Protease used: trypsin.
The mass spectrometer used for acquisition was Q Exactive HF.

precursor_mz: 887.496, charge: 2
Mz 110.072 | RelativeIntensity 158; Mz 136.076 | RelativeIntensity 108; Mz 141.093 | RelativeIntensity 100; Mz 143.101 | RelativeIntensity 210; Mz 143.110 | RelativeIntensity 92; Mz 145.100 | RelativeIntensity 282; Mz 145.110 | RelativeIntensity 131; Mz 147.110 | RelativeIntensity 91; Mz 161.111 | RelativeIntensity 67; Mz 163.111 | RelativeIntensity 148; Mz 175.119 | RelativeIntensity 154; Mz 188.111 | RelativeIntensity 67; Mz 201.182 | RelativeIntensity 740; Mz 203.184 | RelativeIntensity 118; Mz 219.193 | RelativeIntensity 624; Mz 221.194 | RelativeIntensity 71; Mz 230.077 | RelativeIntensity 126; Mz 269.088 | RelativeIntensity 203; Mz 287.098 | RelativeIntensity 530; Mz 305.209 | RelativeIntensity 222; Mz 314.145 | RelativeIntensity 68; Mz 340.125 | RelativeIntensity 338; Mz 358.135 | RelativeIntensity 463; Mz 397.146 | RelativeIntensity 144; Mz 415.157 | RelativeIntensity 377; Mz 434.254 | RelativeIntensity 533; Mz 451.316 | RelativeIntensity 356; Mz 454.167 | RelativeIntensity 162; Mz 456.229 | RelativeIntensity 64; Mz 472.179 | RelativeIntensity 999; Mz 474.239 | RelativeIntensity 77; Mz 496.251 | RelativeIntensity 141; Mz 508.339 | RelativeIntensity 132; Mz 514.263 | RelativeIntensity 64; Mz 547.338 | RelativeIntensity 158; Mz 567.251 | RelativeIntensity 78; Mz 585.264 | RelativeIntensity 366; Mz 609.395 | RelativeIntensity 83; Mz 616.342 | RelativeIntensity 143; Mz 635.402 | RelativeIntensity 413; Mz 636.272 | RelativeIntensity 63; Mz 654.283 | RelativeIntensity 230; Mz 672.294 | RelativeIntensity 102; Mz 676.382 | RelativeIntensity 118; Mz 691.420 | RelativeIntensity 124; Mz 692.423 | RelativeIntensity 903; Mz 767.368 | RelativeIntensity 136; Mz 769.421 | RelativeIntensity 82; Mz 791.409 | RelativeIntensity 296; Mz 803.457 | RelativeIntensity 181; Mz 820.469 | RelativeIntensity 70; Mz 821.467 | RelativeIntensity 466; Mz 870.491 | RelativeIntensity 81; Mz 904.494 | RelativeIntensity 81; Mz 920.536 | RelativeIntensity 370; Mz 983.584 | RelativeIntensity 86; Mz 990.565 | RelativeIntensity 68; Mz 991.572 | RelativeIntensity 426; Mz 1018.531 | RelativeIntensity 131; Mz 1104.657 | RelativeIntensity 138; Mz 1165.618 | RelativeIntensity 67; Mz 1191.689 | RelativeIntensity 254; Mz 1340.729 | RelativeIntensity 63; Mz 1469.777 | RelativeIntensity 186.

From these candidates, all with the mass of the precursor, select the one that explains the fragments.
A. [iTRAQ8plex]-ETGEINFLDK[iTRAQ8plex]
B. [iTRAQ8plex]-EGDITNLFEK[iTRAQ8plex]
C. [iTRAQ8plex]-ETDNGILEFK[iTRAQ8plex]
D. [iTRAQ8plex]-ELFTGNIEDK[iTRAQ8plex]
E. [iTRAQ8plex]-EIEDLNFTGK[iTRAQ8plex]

Final answer: E, [iTRAQ8plex]-EIEDLNFTGK[iTRAQ8plex].

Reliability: 99%
Peak assignments:
  305.209 cleaved tag
  434.254 b1+
  451.316 y1+
  508.339 y2+
  547.338 b2+
  609.395 y3+
  676.382 b3+
  791.409 b4+
  870.491 y5+
  904.494 b5+
  983.584 y6+
  1018.531 b6+
  1165.618 b7+
  1340.729 y9+